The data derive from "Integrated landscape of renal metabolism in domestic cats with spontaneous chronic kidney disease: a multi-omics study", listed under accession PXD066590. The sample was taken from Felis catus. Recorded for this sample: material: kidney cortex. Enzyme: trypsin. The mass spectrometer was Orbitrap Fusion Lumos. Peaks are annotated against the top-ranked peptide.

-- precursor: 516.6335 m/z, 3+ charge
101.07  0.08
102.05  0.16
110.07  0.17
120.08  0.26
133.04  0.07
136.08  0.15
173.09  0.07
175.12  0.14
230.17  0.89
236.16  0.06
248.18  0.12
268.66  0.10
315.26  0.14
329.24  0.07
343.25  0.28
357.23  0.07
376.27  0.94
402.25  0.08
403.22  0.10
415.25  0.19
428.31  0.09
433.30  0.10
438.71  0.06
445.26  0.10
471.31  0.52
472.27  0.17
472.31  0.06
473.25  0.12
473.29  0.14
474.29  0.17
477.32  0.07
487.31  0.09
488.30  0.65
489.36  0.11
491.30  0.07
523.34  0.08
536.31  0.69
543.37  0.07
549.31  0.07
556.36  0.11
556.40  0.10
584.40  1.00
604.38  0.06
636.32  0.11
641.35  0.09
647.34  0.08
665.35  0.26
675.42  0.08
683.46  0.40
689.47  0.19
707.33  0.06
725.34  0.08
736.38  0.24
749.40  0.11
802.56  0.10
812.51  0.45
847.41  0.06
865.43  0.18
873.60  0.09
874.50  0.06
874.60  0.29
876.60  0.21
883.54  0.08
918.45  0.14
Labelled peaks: {"y1 +K(+229.16)": 376.27, "y2 +C(+57.02)": 536.31, "y2(2+)": 268.66, "y3 +E": 665.35, "y4 +A": 736.38, "y5 +E": 865.43, "b1 +(+229.16)-L": 343.25, "b2 +Q": 471.31, "b3 +L": 584.40, "b4 +V": 683.46, "b5 +E": 812.51, "b6 +A": 883.54, "y3-H2O": 647.34, "y5-H2O": 847.41, "a1": 315.26, "a3": 556.40, "imm Q": 101.07, "imm E": 102.05, "imm C(cam)": 133.04, "cleaved tag": 230.17}
Candidate peptides:
1) (+229.16)-LQLVEAEC(+57.02)K(+229.16) (prob. 0.99)
Mods: a TMT 6/10/11-plex tag on the N-terminus, carbamidomethylation on C8 and a TMT 6/10/11-plex tag on K9
Chemical formula: C62[13C]8H120N14[15N]2O20S
Monoisotopic mass: 1546.8795 Da
Precursor mass error: -0.5 ppm
Intensity explained: 55%
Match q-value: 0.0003
Precursor neutral mass: 1546.879 Da